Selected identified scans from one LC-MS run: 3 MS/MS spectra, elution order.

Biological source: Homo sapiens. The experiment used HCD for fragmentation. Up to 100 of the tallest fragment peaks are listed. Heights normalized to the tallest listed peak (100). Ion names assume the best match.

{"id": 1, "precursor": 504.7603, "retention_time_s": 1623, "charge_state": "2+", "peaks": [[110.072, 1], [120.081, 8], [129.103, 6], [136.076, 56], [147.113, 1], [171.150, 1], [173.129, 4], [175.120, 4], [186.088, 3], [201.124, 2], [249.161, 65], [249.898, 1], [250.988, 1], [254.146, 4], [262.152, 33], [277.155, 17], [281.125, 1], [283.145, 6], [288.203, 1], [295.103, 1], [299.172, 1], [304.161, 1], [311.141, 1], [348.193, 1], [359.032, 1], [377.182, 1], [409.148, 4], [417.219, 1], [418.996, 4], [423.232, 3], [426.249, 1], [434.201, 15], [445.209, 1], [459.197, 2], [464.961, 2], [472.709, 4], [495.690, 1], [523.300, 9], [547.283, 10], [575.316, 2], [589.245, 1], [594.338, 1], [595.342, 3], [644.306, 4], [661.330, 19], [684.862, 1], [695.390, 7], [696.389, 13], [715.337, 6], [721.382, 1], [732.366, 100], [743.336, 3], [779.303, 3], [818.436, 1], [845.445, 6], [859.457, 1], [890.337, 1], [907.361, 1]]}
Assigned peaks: imm Y at 136.076 | y1 at 175.120 | internal-AN at 186.088 | a2 at 249.161 | y2 at 262.152 | b2 at 277.155 | internal-IAN at 299.172 | b3 at 348.193 | y3 at 377.182 | y8 2+ at 423.232 | y4 at 434.201 | b4-NH3 at 445.209 | y5 at 547.283 | b5 at 575.316 | y6-NH3 at 644.306 | y6 at 661.330 | y7-NH3 at 715.337 | y7 at 732.366 | y8 at 845.445
Likeliest peptide: YIANLGDSR
P(correct): 99%
Also possible: -
Calculated monoisotopic mass: 1007.5036 Da | Residues the ladder does not order: none
Likely also present: FYTAPPGPR (2+), giving b2 at 311.141 | y4 at 426.249 | y5 at 523.300 | y6 at 594.338 | y7 at 695.390

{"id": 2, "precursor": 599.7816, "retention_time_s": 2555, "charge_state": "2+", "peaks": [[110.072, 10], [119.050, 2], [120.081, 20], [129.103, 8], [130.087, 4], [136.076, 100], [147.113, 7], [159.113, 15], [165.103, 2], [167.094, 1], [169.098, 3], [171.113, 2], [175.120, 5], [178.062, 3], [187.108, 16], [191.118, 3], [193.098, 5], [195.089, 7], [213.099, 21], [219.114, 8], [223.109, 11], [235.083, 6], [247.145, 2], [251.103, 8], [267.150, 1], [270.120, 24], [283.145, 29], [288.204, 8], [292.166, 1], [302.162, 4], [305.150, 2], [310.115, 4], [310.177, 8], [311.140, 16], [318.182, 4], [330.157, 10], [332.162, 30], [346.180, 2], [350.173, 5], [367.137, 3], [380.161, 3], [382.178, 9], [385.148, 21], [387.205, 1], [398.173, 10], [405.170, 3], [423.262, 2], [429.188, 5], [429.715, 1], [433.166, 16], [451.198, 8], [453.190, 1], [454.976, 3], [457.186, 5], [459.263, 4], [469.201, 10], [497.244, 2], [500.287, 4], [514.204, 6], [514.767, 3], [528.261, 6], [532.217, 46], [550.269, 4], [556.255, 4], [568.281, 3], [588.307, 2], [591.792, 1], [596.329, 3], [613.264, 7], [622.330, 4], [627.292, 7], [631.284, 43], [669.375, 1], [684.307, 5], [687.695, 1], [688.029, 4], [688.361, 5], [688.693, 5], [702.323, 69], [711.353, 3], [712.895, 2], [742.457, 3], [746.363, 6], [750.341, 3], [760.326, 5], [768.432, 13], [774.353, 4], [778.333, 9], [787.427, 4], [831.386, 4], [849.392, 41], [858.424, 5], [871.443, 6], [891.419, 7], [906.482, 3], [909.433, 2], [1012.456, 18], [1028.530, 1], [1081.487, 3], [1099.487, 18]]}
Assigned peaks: imm H at 110.072 | imm F at 120.081 | imm Y at 136.076 | a2 at 159.113 | b2-H2O at 169.098 | internal-AV at 171.113 | b2 at 187.108 | internal-FA-CO at 191.118 | y2-H2O at 195.089 | y2 at 213.099 | internal-FA at 219.114 | internal-SY-CO at 223.109 | internal-VF at 247.145 | internal-SY at 251.103 | y3 at 270.120 | internal-YF-CO at 283.145 | internal-DGH at 310.115 | internal-YF at 311.140 | internal-FAV at 318.182 | b3-H2O at 332.162 | b3 at 350.173 | y4-H2O at 367.137 | internal-SYF-H2O at 380.161 | internal-YFA at 382.178 | y4 at 385.148 | internal-SYF at 398.173 | internal-FDGH at 457.186 | b4 at 497.244 | y5-H2O at 514.204 | y5 at 532.217 | b5-H2O at 550.269 | b5 at 568.281 | y6 at 631.284 | y7-H2O at 684.307 | y7 at 702.323 | y8-H2O at 831.386 | y8 at 849.392 | y9 at 1012.456 | y10-H2O at 1081.487 | y10 at 1099.487
Likeliest peptide: VSYFAVFDGHG
P(correct): 99%
Also possible: -
Calculated monoisotopic mass: 1197.5455 Da | Residues the ladder does not order: H10-G11

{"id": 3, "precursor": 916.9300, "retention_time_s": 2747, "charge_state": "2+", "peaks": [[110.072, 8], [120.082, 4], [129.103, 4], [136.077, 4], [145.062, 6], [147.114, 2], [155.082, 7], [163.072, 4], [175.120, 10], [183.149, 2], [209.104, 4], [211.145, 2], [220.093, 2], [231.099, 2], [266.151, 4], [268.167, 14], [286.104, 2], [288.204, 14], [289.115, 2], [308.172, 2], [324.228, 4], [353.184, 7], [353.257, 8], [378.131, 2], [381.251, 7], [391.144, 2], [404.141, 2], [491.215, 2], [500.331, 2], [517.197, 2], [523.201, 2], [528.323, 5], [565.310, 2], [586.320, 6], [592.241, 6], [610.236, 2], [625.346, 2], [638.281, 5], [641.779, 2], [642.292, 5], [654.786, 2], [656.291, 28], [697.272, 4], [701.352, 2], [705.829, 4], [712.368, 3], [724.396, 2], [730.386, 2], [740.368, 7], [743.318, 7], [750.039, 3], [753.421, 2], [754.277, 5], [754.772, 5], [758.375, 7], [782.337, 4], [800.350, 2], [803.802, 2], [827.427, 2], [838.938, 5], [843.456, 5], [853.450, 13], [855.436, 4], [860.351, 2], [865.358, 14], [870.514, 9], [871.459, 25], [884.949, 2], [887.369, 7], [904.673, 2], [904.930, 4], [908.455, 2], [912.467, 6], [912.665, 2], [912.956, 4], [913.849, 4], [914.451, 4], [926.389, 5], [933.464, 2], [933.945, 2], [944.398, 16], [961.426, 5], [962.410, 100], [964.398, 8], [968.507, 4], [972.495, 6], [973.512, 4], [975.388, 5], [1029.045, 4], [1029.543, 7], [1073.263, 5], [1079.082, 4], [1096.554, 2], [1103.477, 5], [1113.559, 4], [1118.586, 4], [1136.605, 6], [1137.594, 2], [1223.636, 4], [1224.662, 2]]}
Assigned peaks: imm F at 120.082 | y2-H2O at 145.062 | b2 at 155.082 | y2 at 163.072 | internal-PL-CO at 183.149 | internal-PL at 211.145 | y3 at 220.093 | internal-PPA at 266.151 | b3 at 268.167 | y4-H2O at 289.115 | internal-PLL at 324.228 | internal-PPAS at 353.184 | a4 at 353.257 | internal-FDD at 378.131 | b4 at 381.251 | internal-SSTD at 391.144 | y5-H2O at 404.141 | internal-LFDD at 491.215 | y6 at 523.201 | b5 at 528.323 | y7 at 610.236 | y8 at 697.272 | internal-PLLFDD at 701.352 | b7-H2O at 740.368 | b7 at 758.375 | b8-H2O at 853.450 | y10 at 865.358 | b8 at 871.459 | y11-H2O at 944.398 | y11 at 962.410 | b9 at 968.507 | b11-H2O at 1118.586 | b11 at 1136.605 | b12 at 1223.636
Likeliest peptide: GPLLFDDLPPASSTDSGSG
P(correct): 99%
Also possible: -
Calculated monoisotopic mass: 1831.8476 Da | Residues the ladder does not order: G1-P2, P10-A11, T14-S16, S18-G19